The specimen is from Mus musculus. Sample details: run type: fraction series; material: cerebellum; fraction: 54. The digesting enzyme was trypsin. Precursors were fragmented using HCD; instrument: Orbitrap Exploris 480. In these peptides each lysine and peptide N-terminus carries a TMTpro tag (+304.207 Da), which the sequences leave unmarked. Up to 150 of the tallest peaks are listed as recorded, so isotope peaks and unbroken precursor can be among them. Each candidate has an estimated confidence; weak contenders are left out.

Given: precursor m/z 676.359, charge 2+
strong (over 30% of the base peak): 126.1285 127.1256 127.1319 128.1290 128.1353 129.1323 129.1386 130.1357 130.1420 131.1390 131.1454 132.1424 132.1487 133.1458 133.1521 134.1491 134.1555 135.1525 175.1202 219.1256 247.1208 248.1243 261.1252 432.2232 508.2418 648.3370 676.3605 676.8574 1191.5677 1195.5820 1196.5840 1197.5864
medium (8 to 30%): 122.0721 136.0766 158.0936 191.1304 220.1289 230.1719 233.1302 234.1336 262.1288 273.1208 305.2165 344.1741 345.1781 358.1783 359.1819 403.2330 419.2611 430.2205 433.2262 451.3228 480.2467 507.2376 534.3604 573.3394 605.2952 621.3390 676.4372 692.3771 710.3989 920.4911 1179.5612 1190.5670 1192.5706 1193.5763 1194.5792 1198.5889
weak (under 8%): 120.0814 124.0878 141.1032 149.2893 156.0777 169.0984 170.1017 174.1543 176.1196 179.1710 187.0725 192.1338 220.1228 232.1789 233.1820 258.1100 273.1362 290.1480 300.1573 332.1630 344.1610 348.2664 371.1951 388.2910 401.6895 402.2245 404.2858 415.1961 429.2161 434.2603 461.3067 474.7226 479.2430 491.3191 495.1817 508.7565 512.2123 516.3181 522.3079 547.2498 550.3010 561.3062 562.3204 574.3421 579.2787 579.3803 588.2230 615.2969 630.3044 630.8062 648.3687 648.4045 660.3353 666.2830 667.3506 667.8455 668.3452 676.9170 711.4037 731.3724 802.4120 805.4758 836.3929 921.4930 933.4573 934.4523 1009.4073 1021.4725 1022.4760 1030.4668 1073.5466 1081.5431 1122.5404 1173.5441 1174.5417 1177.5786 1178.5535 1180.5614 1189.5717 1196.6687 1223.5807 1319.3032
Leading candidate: NMAALDAADR
How sure: very strong
Mods: only the fixed ones
Calculated mass: 1350.6886 Da
Intensity explained: 57%
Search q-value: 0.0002
Source protein: CDP-diacylglycerol--inositol 3-phosphatidyltransferase (Cdipt, Q8VDP6)
Location: 200-209
Organism: Mus musculus
Observed mass: 1350.703 Da
Ion assignments:
175.1202 y1
290.1480 y2
432.2232 y4
547.2498 y5
660.3353 y6
731.3724 y7
802.4120 y8
933.4573 y9
419.2611 b1
550.3010 b2
621.3390 b3
692.3771 b4
920.4911 b6
158.0936 y1-17
273.1208 y2-17
344.1610 y3-17
415.1961 y4-17
522.3079 a2
667.3506 precursor-18(2+)
676.3605 precursor(2+)
258.1100 int(DAA)
300.1573 int(ALD)
371.1951 int(AALD)
305.2165 tag ion
126.1285 reporter
127.1256 reporter
127.1319 reporter
128.1290 reporter
128.1353 reporter
129.1323 reporter
129.1386 reporter
130.1357 reporter
130.1420 reporter
131.1390 reporter
131.1454 reporter
132.1424 reporter
132.1487 reporter
133.1458 reporter
133.1521 reporter
134.1491 reporter
134.1555 reporter
135.1525 reporter
433.2262 y4+i
676.8574 precursor(2+)+i
921.4930 b6+i
934.4523 y9+i